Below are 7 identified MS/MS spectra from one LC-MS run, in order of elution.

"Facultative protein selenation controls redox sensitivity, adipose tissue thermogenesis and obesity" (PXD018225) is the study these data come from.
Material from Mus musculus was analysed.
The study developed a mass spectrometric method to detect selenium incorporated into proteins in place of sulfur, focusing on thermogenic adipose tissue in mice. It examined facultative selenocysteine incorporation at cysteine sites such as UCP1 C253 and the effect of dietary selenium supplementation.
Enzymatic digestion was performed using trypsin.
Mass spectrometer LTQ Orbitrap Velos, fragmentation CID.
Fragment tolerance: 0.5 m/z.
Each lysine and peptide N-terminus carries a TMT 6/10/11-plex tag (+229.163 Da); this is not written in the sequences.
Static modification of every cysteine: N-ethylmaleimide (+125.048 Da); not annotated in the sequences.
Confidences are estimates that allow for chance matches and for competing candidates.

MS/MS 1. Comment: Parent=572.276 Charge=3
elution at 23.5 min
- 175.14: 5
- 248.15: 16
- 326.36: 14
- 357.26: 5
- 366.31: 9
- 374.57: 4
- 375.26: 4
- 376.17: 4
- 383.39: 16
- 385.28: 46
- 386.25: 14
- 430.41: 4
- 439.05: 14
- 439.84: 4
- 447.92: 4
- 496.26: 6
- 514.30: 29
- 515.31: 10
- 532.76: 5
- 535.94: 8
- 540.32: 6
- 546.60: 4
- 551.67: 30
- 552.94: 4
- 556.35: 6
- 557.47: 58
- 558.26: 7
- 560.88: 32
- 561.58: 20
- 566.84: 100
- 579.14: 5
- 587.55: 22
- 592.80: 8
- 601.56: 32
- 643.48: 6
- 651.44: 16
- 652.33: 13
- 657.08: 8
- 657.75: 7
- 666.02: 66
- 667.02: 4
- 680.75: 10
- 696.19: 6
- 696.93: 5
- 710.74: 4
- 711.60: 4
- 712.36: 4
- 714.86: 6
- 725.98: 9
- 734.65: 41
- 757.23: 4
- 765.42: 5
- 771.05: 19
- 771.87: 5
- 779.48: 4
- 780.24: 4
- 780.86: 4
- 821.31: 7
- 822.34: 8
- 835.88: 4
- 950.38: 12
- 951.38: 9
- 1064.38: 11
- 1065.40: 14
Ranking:
  CFSEENHEPLR (firm)
Assigned peaks: y1 +R at 175.14, y3 +PL at 385.28, y4 +E at 514.30, y5 +H at 651.44, y5^2+ at 326.36, y6 +N at 765.42, y6^2+ at 383.39, y7^2+ +E at 447.92, b4 at 821.31, b5 +E at 950.38, b6 +N at 1064.38, b6^2+ at 532.76, b7^2+ +H at 601.56, b8^2+ +E at 666.02, b10^2+ +PL at 771.05, y4-H2O at 496.26, y3 M+1 at 386.25, y4 M+1 at 515.31, b5 M+1 at 951.38

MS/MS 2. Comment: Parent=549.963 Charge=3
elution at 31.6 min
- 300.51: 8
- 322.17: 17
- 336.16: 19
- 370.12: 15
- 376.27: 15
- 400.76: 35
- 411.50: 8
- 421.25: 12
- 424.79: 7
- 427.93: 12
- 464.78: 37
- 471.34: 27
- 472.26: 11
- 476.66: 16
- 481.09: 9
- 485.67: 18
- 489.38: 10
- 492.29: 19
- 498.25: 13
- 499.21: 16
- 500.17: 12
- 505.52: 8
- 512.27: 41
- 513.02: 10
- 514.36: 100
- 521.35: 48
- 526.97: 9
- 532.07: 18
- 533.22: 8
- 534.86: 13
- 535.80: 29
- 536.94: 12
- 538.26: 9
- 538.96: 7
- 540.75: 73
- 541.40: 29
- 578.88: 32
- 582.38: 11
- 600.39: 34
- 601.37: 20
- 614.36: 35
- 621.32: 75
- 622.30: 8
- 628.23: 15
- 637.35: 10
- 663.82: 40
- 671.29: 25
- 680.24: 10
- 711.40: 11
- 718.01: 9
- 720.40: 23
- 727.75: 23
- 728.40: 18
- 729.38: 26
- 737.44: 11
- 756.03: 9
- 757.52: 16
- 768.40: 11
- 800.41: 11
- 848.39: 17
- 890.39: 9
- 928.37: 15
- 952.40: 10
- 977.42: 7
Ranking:
  QNQAEQVEAVFR (firm)
Assigned peaks: y2 +FR at 322.17, y3 +V at 421.25, y4 +A at 492.29, y5 +E at 621.32, y6 +V at 720.40, y7 +Q at 848.39, y7^2+ at 424.79, y8 +E at 977.42, y8^2+ at 489.38, b3 +QNQ at 600.39, b3^2+ at 300.51, b4 +A at 671.29, b5 +E at 800.41, b6 +Q at 928.37, b6^2+ at 464.78, b7^2+ +V at 514.36, b8^2+ +E at 578.88, b9^2+ +A at 614.36, b10^2+ +V at 663.82, b11^2+ +F at 737.44, b7-H2O^2+ at 505.52, y5 M+1 at 622.30

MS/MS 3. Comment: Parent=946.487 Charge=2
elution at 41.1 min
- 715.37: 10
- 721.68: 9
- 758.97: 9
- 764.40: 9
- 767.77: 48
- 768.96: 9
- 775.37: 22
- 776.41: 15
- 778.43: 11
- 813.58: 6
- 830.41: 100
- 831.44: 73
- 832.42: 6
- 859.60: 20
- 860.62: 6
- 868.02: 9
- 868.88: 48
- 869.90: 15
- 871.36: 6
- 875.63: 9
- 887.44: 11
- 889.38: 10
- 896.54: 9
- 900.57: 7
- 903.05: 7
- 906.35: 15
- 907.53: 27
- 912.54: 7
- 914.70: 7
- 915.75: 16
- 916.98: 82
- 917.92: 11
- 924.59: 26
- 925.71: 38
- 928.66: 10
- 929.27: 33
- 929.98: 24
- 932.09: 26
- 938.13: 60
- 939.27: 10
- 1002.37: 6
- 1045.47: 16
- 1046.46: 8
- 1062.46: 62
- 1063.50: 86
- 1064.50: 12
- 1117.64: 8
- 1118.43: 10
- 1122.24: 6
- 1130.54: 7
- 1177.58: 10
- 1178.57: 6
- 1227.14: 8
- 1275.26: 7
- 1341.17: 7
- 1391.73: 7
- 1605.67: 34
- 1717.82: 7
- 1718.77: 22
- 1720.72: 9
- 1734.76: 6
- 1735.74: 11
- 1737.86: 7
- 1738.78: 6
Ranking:
  EGLGEDMRPFNELR (good)
Assigned peaks: y6 at 775.37, y8 +MR at 1062.46, y9 +D at 1177.58, y13^2+ at 767.77, b5 at 715.37, b6 +D at 830.41, b8 +MR at 1117.64, b13 at 1717.82, b13^2+ at 859.60, y8-NH3 at 1045.47, y8-NH3 M+1 at 1046.46, y9 M+1 at 1178.57

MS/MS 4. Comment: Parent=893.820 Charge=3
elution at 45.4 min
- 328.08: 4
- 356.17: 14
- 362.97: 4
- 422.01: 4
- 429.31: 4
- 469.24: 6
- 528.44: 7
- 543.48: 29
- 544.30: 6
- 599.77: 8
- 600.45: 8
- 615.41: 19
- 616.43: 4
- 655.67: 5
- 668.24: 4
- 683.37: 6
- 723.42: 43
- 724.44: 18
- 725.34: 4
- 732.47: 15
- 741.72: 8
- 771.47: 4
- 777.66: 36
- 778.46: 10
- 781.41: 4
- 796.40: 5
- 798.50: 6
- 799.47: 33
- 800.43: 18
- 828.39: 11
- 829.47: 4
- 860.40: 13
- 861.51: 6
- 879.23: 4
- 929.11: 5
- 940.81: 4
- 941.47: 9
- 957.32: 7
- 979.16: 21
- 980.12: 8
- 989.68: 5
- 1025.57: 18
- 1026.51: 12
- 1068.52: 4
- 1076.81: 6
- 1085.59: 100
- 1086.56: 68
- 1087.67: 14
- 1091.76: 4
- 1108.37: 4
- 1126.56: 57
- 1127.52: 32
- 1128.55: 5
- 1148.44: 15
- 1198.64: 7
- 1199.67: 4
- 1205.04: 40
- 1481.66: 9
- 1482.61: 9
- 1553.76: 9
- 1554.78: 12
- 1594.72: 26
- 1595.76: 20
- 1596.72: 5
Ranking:
  AQVSPSPETPEEIPQHPQLLPR (firm)
Assigned peaks: y6 at 723.42, y7 +H at 860.40, y9 +PQ at 1085.59, y9^2+ at 543.48, y10 +I at 1198.64, y10^2+ at 599.77, y13 +PEE at 1553.76, y13^2+ at 777.66, y14^2+ +T at 828.39, y16^2+ +PE at 941.47, y19^2+ +SPS at 1076.81, b2 +AQ at 429.31, b3 +V at 528.44, b4 +S at 615.41, b6 +PS at 799.47, b8 +PE at 1025.57, b9 +T at 1126.56, b12 +PEE at 1481.66, b13 +I at 1594.72, b16^2+ +PQH at 979.16, b18^2+ +PQ at 1091.76, b19^2+ +L at 1148.44, b20^2+ +L at 1205.04, b6-H2O at 781.41, b12-H2O^2+ at 732.47, a6 at 771.47, b4 M+1 at 616.43, y6 M+1 at 724.44, b6 M+1 at 800.43, y7 M+1 at 861.51, b8 M+1 at 1026.51, y9 M+1 at 1086.56, b9 M+1 at 1127.52, y10 M+1 at 1199.67, b12 M+1 at 1482.61, b13 M+1 at 1595.76

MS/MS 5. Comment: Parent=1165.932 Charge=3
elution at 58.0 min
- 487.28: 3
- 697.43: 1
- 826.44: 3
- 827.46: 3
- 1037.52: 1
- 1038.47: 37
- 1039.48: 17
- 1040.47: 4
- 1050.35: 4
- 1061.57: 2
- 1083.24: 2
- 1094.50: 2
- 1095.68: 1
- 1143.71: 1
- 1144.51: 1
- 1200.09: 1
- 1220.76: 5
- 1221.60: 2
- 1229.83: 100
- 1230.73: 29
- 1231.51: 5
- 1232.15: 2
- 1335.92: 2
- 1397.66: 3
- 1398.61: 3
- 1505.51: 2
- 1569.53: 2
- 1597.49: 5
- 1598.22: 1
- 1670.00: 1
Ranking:
  EGAPIEPDPPVSHWKPEAVQYYEDGAR (good)
Assigned peaks: y12 at 1397.66, y19^2+ at 1229.83, y21^2+ +PD at 1335.92, y24^2+ +PIE at 1505.51, b3 +EGA at 487.28, b5 +PI at 697.43, b6 +E at 826.44, b8 +PD at 1038.47, b15^2+ at 1050.35, b24^2+ at 1597.49, y19-H2O^2+ at 1220.76, y12 M+1 at 1398.61

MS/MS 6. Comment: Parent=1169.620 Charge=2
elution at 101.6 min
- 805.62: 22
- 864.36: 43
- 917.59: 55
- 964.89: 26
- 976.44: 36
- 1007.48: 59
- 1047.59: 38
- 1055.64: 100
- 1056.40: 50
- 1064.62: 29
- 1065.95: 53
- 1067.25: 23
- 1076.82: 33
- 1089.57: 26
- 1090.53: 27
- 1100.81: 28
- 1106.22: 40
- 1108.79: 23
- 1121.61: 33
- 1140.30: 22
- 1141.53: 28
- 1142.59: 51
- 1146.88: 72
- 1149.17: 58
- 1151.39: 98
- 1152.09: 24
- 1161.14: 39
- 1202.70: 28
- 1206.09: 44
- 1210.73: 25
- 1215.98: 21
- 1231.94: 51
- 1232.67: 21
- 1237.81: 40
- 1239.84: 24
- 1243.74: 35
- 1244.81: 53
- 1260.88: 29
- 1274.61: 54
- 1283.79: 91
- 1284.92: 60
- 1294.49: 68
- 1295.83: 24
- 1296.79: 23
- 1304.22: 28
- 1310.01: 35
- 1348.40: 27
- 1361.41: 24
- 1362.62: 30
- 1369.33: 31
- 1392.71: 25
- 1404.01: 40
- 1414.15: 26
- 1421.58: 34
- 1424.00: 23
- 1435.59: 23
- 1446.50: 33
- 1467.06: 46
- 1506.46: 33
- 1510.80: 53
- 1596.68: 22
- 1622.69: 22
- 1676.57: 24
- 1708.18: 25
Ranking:
  VAEQLFFGQITTGAQDDLR (good)
Assigned peaks: y9 at 976.44, y10 +I at 1089.57, y12 +GQ at 1274.61, y13 +F at 1421.58, b6 at 917.59, b7 +F at 1064.62, b8 +G at 1121.61, b10 +QI at 1362.62, b7-NH3 at 1047.59, b9-NH3 at 1232.67

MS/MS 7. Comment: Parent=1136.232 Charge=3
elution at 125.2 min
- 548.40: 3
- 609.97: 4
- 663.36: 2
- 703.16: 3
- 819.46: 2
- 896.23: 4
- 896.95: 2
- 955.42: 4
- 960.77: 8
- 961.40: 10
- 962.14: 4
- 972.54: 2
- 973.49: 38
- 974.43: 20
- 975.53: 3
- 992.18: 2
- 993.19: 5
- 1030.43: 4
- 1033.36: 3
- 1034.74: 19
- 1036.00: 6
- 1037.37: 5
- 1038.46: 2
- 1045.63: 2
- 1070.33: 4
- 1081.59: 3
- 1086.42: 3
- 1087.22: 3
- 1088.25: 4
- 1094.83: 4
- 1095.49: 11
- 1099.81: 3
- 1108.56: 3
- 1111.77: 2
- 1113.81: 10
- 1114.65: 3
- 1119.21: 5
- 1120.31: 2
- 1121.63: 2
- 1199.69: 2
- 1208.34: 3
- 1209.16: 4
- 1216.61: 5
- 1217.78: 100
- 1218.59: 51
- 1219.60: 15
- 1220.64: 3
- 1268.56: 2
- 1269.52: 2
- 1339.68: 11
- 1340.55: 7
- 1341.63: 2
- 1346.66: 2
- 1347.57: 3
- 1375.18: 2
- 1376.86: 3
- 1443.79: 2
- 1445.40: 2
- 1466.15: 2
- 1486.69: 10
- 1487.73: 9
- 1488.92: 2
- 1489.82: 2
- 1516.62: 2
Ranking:
  SNPMNSLPPTAFPWSGFGAPDDDLDATK (good)
Assigned peaks: y3 +ATK at 548.40, y4 +D at 663.36, y8 at 1121.63, y9 +P at 1218.59, y11 +GA at 1346.66, y14^2+ +SGF at 819.46, y16^2+ +PW at 961.40, y17^2+ +F at 1034.74, y21^2+ at 1217.78, b7 at 973.49, b10 +PPT at 1268.56, b11 +A at 1339.68, b12 +F at 1486.69, b19^2+ at 1095.49, b7 M+1 at 974.43, y9 M+1 at 1219.60, b11 M+1 at 1340.55, b12 M+1 at 1487.73